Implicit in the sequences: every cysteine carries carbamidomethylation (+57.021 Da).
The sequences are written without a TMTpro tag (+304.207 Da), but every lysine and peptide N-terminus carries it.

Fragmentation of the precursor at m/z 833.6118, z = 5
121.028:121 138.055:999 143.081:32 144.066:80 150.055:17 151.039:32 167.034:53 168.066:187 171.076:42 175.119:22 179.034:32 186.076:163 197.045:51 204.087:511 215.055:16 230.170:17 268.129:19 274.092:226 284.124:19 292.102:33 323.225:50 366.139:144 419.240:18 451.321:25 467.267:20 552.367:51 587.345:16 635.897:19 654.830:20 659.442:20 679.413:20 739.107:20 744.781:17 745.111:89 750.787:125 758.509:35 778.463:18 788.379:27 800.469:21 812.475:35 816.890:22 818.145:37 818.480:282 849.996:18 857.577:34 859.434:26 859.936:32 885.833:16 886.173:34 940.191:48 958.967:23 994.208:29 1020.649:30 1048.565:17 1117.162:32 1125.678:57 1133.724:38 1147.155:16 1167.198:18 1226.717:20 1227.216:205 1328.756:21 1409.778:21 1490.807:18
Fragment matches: 451.321: y1, 552.367: y2, 659.442: b3, 758.509: b4, 857.577: b5, 1020.649: b6, 1133.724: b7, 635.897: b8²⁺, 679.413: b9²⁺, 849.996: b12²⁺, 138.055: oxonium HexNAc fragment, 144.066: oxonium HexNAc fragment, 168.066: oxonium HexNAc-2H2O, 186.076: oxonium HexNAc-H2O, 204.087: oxonium HexNAc, 274.092: oxonium NeuAc-H2O, 292.102: oxonium NeuAc, 366.139: oxonium HexHexNAc, 750.787: Y0³⁺, 818.480: Y1³⁺, 886.173: Y2³⁺, 940.191: Y3³⁺, 994.208: Y4³⁺, 1125.678: Y0²⁺, 1227.216: Y1²⁺, 1328.756: Y2²⁺, 1409.778: Y3²⁺, 1490.807: Y4²⁺
Top hit: LLQVVYLHSNN(+1913.68)ITK [90%]
Mods: an N-glycan of composition HexNAc4Hex5NeuAc1 on N11; Calculated monoisotopic mass: 4163.0163 Da; Precursor mass error: +1.5 ppm; Share of listed intensity explained: 76%; Protein: Biglycan (BGN, P21810); Residues: 301-314; Measured neutral mass: 4163.023 Da

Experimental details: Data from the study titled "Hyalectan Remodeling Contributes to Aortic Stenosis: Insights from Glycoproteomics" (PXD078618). The biological material was derived from Homo sapiens. Experimental condition: material: aortic valve leaflet; extract: guanidine HCl extract, glycopeptide enriched (HILIC-Z); multiplexed groups: control valve, noncalcified and calcified regions of diseased valve, pooled reference. The digesting enzyme was trypsin. For these measurements the instrument was Orbitrap Ascend and fragmentation was done by HCD.